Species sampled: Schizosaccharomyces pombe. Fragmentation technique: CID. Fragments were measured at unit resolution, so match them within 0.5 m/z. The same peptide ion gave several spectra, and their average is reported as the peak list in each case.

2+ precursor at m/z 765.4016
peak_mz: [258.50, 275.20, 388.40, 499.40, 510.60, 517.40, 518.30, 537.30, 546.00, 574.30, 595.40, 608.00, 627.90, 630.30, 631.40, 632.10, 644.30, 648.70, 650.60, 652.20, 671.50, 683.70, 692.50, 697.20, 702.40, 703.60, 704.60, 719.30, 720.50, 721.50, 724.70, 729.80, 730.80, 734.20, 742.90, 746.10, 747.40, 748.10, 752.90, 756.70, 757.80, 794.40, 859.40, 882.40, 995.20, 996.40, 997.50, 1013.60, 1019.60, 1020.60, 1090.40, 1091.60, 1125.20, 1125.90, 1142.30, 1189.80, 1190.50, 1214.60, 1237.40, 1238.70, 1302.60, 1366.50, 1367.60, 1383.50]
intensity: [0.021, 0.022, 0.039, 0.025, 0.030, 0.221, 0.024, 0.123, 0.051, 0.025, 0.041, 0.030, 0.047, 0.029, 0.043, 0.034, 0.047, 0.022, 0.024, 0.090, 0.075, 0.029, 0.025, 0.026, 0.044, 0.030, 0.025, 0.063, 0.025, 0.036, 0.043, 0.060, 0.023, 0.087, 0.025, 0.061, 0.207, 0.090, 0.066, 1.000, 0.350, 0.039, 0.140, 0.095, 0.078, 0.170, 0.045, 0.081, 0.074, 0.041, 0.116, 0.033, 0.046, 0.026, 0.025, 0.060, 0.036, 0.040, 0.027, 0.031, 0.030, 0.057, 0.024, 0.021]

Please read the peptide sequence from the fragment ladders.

Converting the precursor at m/z 765.4016 (2+) to neutral mass gives 1528.789 Da.

Stepping through the y ions from the C-terminus, beginning from water plus a proton (19.018):
y2 275.20: +256.18 = perhaps K/Q + K/Q
y3 388.40: +113.20 = L/I
y4 517.40: +129.00 = E
y6 719.30: +201.90 = a mass that would fit A + M, or C + V, or D + S, or T + T
y7 882.40: +163.10 = Y
y8 1019.60: +137.20 = H
y9 1090.40: +70.80 = A
y10 1189.80: +99.40 = V
Last y ion to whole peptide (MH+): 340.00 = an unassigned stretch

Putting the steps together: (340.00 Da)VAHY(201.90 Da)EL(256.18 Da). This is not a full sequence. Leu and Ile weigh the same, so both are written L.

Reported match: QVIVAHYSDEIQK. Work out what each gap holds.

QVI weighs 340.211, for the gap of 340.00.
SD weighs 202.059, for the gap of 201.90.
QK weighs 256.154, for the gap of 256.18.
Its calculated mass is 1528.789 Da, and the precursor gives 1528.789.

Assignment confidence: firm
Ions assigned: 275.20 y2; 388.40 y3; 499.40 y4-H2O; 517.40 y4; 518.30 y4 13C; 546.00 y9 2+; 595.40 y10 2+; 631.40 b6-NH3; 652.20 y11 2+; 702.40 y6-NH3; 719.30 y6; 756.70 prec-H2O 2+; 794.40 b7-NH3; 882.40 y7; 996.40 b9-NH3; 997.50 b9-NH3 13C; 1013.60 b9; 1019.60 y8; 1020.60 y8 13C; 1090.40 y9; 1091.60 y9 13C; 1189.80 y10; 1238.70 b11-NH3